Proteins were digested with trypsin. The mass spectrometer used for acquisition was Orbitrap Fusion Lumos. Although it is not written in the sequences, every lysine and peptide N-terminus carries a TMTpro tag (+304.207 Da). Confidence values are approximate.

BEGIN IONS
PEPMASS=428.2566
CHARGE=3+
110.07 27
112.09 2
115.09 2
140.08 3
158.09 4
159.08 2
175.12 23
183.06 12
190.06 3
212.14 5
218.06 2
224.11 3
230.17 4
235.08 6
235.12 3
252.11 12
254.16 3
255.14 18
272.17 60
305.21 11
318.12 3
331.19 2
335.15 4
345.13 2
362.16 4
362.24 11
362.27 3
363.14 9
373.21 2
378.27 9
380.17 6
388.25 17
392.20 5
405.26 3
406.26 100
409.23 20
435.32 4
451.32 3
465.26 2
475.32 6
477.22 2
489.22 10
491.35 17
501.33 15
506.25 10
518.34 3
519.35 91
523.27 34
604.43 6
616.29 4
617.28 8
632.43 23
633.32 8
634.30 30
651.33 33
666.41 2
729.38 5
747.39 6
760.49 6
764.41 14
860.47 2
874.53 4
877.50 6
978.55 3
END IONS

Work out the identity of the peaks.
110.07 -> imm H; 112.09 -> imm R-NH3; 158.09 -> y1-NH3; 175.12 -> y1; 224.11 -> internal-NH-CO; 235.12 -> internal-HP; 252.11 -> internal-NH; 254.16 -> y2-H2O; 255.14 -> y2-NH3; 272.17 -> y2; 305.21 -> cleaved tag; 378.27 -> a1; 380.17 -> internal-QNH; 392.20 -> y3-NH3; 406.26 -> b1; 409.23 -> y3; 477.22 -> internal-QNHP; 491.35 -> a2; 501.33 -> b2-H2O; 506.25 -> y4-NH3; 519.35 -> b2; 523.27 -> y4; 604.43 -> a3; 632.43 -> b3; 634.30 -> y5-NH3; 651.33 -> y5; 747.39 -> y6-NH3; 760.49 -> b4; 764.41 -> y6; 860.47 -> y7-NH3; 874.53 -> b5; 877.50 -> y7

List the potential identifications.
  TLLQNHPR - 0.99

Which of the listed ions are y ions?
y1, y2, y3, y4, y5, y6 and y7.

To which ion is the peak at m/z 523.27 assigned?
The ion at m/z 523.27 is y4, corresponding to the last 4 residues (NHPR), charge 1+.

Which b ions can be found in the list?
b1, b2, b3, b4 and b5.